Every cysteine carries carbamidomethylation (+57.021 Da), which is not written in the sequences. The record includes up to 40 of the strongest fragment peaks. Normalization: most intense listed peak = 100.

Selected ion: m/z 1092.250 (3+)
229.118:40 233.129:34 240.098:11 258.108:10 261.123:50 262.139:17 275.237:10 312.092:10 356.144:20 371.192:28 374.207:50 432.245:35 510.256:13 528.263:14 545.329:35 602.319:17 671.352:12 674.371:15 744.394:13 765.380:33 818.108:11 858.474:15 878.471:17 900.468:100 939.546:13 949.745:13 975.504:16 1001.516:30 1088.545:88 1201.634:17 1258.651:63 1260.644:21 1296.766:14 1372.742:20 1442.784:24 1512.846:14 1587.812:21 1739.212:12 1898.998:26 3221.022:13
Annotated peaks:
262.139,y2 +DK
432.245,y4 +GI
545.329,y5 +L
674.371,y6 +E
900.468,y8 +PE
1001.516,y9 +T
1088.545,y10 +S
1201.634,y11 +I
1258.651,y12 +G
1587.812,y15 +SEL
1898.998,y18 +PTL
229.118,b2 +DI
765.380,b6
878.471,b7 +I
233.129,internal-YP-CO
240.098,internal-QE-H2O
258.108,internal-QE
261.123,internal-YP
356.144,internal-PEE
371.192,internal-IQE
374.207,internal-IYP
528.263,internal-PTLSE
744.394,internal-PYLIQE
Peptide candidates:
1. DIYPYLIQELKPTLSELGISTPEELGIDK 98%
Modifications: none
Chemical formula: C150H240N32O49
Theoretical neutral mass: 3273.7272 Da
Matched intensity: 76%
Backbone bonds with an ion: 14 of 28
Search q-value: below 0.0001
Neutral mass: 3273.728 Da
Order not fixed by the main ion series: D1-I2, Y3-L6, Q8-K11, P12-L14, S15-L17, P22-E23, G26-I27, D28-K29

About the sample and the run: Source organism: Dicentrarchus labrax. Conditions of this sample: material: liver; time: 85 days of feeding. For digestion, trypsin was used. The experiment used Q Exactive as its mass spectrometer.